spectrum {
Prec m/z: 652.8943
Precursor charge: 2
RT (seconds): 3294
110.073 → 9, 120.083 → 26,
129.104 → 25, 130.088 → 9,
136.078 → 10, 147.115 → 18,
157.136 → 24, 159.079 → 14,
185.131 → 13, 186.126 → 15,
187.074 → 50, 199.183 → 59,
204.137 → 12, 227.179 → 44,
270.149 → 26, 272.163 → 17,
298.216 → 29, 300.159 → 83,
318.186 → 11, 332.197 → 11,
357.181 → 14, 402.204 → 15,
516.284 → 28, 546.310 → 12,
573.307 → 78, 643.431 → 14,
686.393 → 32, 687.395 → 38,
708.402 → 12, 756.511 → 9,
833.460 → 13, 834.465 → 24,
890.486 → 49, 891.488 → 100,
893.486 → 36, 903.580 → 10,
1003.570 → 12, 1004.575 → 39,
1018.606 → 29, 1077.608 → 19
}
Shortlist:
1. LIAIGGAPYSTLK via the M+1 peak - 0.80
2. none of these - 0.20
Assigned peaks: y1-H2O at 129.104, y1-NH3 at 130.088, immonium Y at 136.078, y1 at 147.115, a2 at 199.183, b2 at 227.179, b3 at 298.216, y6 at 708.402, y9 at 893.486, y11 at 1077.608

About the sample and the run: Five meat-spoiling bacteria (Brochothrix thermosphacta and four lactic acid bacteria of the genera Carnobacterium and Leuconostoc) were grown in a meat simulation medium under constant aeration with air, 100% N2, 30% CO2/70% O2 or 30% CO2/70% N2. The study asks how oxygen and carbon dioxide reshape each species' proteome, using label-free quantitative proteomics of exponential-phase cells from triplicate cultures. Experimental condition: material: bacterial cells; medium: meat simulation medium; time: exponential growth phase. Protein digestion was performed with trypsin. Spectra were recorded on Q Exactive HF-X using HCD fragmentation.